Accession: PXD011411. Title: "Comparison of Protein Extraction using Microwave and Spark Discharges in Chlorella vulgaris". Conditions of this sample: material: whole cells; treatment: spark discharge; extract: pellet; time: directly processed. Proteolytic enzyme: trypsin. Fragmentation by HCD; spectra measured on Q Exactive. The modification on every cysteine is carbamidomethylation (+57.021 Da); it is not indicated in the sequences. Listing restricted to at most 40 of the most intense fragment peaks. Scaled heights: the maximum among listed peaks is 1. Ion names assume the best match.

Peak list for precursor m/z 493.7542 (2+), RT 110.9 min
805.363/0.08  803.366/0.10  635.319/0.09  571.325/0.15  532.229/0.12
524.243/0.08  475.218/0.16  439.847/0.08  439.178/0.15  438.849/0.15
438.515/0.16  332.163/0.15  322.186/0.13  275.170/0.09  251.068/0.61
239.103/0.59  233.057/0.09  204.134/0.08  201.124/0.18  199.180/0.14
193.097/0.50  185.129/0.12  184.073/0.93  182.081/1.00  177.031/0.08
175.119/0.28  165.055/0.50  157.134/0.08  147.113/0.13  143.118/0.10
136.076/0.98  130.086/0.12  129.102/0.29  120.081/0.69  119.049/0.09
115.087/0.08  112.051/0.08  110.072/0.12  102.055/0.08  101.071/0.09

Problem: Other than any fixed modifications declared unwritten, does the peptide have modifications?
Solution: Yes, modified as follows: oxidation on M3.

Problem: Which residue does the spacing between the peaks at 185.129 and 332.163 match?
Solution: The gap amounts to 147.034; the matching residue is methionine (M) with oxidation at residue mass 147.035.

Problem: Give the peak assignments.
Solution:
182.081 → y1 +Y
239.103 → y2 +G
185.129 → b2 +LA
332.163 → b3 +M[+15.9949]
635.319 → b6 +VGF
571.325 → b6-CH4SO
157.134 → a2
120.081 → Imm-F
136.076 → Imm-Y

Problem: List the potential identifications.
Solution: LAM[+15.9949]VGFLGY
P(correct): 99%

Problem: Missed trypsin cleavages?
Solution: It has none.

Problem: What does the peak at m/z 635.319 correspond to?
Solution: The peak at m/z 635.319 is the ion b6, which here means the first 6 residues (LAMVGF), charge 1+.

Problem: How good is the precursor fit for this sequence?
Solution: The calculated m/z equals 493.7544; accordingly, the error equals -0.4 ppm.